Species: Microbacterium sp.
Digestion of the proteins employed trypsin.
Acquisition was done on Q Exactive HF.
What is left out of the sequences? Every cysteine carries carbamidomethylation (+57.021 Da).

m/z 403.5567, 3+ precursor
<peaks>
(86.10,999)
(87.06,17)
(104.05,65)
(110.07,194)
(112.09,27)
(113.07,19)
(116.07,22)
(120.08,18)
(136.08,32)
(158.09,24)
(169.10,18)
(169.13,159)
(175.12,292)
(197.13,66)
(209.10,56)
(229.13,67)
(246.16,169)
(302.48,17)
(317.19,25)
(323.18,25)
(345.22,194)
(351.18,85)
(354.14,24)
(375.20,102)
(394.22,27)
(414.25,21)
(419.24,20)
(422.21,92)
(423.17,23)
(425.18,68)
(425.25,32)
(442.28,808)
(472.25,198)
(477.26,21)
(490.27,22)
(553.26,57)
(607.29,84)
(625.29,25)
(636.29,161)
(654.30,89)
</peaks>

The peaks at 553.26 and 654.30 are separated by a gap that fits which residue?
The gap comes to 101.04. The residue that fits is threonine (T), residue mass 101.05.

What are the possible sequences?
1. GGVHAMTLPVAR - 90%
2. GGVHAMTIPVAR - 10%

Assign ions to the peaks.
175.12	y1
246.16	y2
345.22	y3
442.28	y4
351.18	b4
422.21	b5
553.26	b6
654.30	b7
158.09	y1-NH3
229.13	y2-NH3
425.25	y4-NH3
636.29	b7-H2O
87.06	a2
323.18	a4
394.22	a5
169.13	internal-PV-CO
197.13	internal-PV
209.10	internal-HA
86.10	L/I immonium
104.05	M immonium
110.07	H immonium
112.09	R-NH3 immonium
Probable second peptide in the scan: DTHALSLPAER, charge 3, m/z 403.88; its peaks: b3 354.14, y3 375.20, b4 425.18, y4 472.25, b6 625.29